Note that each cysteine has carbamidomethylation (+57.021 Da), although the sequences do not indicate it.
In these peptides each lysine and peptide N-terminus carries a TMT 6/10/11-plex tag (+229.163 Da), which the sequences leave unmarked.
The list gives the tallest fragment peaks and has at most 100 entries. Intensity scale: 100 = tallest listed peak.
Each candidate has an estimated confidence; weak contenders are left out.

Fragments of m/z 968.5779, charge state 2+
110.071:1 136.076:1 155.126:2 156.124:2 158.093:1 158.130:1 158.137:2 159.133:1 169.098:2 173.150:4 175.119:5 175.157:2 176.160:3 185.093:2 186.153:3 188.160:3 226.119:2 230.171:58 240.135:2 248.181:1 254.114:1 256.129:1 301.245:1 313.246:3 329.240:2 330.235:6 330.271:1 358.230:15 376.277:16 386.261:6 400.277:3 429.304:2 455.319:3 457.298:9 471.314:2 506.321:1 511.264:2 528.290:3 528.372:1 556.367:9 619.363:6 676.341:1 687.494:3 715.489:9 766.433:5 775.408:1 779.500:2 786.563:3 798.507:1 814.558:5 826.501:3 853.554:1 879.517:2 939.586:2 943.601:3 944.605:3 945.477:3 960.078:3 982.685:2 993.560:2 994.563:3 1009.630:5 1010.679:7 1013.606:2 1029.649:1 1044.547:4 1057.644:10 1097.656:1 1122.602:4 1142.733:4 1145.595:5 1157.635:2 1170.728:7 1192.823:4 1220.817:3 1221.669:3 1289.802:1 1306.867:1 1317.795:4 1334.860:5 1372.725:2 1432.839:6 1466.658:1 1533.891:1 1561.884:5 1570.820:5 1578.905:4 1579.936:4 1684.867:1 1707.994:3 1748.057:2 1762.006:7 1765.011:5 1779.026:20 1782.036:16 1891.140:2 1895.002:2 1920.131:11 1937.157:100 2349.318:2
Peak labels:
m/z 376.277: y1
m/z 619.363: y3
m/z 766.433: y4
m/z 879.517: y5
m/z 993.560: y6
m/z 1122.602: y7
m/z 1221.669: y8
m/z 358.230: b1
m/z 715.489: b2
m/z 814.558: b3
m/z 943.601: b4
m/z 1057.644: b5
m/z 1170.728: b6
m/z 1317.795: b7
m/z 330.235: a1
m/z 687.494: a2
m/z 786.563: a3
m/z 1029.649: a5
m/z 1142.733: a6
m/z 1289.802: a7
m/z 230.171: tag ion
m/z 944.605: b4 iso1
Interpretation: QKVENLFNEK (0.99)
Molecular formula: C79[13C]12H149N18[15N]3O24
Intensity explained: 33%
Backbone bonds with an ion: 8 of 9
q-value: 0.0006
From protein: General transcription factor II-I (GTF2I, P78347)
Protein positions: 735-744
Taxon: Homo sapiens
Neutral mass: 1935.141 Da

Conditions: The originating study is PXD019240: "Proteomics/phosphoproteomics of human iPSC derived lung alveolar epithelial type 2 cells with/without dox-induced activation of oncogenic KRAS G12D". The sample under study is from Homo sapiens. Experimental condition: strain: iPSC line with NKX2-1 GFP and SFTPC tdTomato reporters; material: iPSC-derived alveolar epithelial type 2 cells; genotype: doxycycline-inducible KRAS G12D in AAVS1; extract: whole proteome; tmt mix: doxycycline vs vehicle. Protein digestion was performed with trypsin. Data were collected on Q Exactive HF-X. The peak lists were processed by MaxQuant, which moves fragments of known charge to their 1+ m/z.